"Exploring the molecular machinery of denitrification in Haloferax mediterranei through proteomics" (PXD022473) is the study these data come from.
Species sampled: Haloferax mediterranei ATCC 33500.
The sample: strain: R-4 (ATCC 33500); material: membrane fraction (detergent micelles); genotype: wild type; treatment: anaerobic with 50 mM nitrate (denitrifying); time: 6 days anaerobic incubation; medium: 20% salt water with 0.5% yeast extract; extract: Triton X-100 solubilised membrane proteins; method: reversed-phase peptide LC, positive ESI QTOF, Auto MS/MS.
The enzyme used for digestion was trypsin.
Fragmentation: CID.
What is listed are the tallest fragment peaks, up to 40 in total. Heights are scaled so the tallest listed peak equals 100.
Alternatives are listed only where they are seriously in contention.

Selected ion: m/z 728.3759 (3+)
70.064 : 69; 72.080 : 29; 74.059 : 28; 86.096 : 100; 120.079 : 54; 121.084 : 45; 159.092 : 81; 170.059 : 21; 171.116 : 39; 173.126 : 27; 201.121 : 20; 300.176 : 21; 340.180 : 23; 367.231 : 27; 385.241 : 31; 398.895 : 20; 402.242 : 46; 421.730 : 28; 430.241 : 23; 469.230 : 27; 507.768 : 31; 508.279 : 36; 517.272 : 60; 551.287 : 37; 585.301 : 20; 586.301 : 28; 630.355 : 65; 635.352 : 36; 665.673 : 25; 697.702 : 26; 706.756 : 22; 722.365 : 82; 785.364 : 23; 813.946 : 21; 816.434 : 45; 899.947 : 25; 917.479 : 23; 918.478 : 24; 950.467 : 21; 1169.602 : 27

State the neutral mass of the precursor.
Taking the proton mass 1.00728 off the m/z and then multiplying by 3 gives 2182.106 Da.

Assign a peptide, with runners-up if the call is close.
LGITPIKEDDSPTWIDLNR, very likely

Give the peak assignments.
ion	m/z
Imm-P	70.064
Imm-T	74.059
Imm-L/I	86.096
Imm-W	159.092
b2	171.116
b4-H2O	367.231
b4	385.241
y3	402.242
y8^2	507.768
y4	517.272
y9^2	551.287
b11^2	585.301
y5	630.355
p-H2O^3	722.365
y6	816.434
y15^2	899.947
y7	917.479
y7 isotope	918.478
y16^2	950.467
b11	1169.602

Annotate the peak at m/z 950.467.
That's y16^2 at m/z 950.467, in other words the last 16 residues (TPIKEDDSPTWIDLNR), charge 2+.

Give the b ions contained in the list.
b2, b4 and b11.